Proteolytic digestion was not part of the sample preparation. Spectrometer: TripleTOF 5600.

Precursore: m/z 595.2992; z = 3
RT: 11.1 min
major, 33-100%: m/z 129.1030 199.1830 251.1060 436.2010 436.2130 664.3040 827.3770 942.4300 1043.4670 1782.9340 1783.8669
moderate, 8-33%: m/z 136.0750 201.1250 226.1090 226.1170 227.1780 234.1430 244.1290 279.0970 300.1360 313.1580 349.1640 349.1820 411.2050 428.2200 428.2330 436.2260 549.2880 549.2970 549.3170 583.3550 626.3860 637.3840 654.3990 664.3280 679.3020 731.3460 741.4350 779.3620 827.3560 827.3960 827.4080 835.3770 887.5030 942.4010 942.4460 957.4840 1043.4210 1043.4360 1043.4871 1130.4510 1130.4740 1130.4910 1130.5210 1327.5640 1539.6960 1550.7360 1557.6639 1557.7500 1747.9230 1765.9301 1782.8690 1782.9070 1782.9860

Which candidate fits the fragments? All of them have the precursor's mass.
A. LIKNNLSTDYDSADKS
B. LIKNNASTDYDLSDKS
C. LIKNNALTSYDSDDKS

LIKNNASTDYDLSDKS, labeled B.

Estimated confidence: almost certain, 99%
Ions assigned:
y2	234.14
y3	349.16
y4	436.20
y5	549.29
y6	664.30
y7	827.38
y8	942.40
y9	1043.47
y10	1130.49
y14	1557.66
y14++	779.36
b2	227.18
b5	583.36
b6	654.40
b7	741.44
b9	957.48
b14	1550.74
y14-H2O	1539.70
b6-NH3	637.38
a2	199.18
parent	1783.87
internal-KNNA	428.22
Y immonium	136.08